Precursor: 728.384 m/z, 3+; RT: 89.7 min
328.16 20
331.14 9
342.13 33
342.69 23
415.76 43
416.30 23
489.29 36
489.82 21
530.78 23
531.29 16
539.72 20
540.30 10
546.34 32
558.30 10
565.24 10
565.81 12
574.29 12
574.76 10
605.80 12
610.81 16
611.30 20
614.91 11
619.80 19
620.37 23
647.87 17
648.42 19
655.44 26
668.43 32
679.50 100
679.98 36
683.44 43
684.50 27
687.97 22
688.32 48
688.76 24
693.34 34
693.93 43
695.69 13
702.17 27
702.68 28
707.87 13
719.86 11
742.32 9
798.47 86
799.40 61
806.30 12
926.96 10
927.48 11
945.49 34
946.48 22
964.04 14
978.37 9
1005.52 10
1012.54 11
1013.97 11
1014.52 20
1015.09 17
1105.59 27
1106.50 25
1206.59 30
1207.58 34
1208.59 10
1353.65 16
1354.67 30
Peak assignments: 331.14 (y3 +GVR), 798.47 (y7), 945.49 (y8 +F), 1105.59 (y9 +C[+57.0215]), 1206.59 (y10 +T), 1353.65 (y11 +F), 565.81 (y14^3+ +GHF), 489.29 (b2 +[+304.2071]-LA), 546.34 (b3 +G), 683.44 (b4 +H), 342.13 (b4^2+), 415.76 (b5^2+ +F), 539.72 (b7^2+ +FT), 619.80 (b8^2+ +C[+57.0215]), 693.34 (b9^2+ +F), 926.96 (b13^2+), 610.81 (b8-H2O^2+), 655.44 (a4), 946.48 (y8 isotope)
Match: [+304.2071]-LAGHFFTC[+57.0215]FPQLEGVR
Assignment confidence: 0.99
Close rivals: -
Modifications: a TMTpro tag on the N-terminus and carbamidomethylation on C8
Calculated mass: 2182.1318 Da
Protein: L-fuco-beta-pyranose dehydrogenase (KY5_5827, A0A291QHC6)
Observed mass: 2182.130 Da
Stretches of unproven order: L1-A2, P10-E13, G14-R16

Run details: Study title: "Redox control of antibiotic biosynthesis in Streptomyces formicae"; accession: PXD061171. Biological source: Streptomyces formicae. Experimental condition: material: whole-cell biomass; medium: SFM agar; time: 5 days growth. The protease here was trypsin. Spectra from Orbitrap Eclipse, fragmentation method CID. Fragment m/z values are accurate only to about 0.5.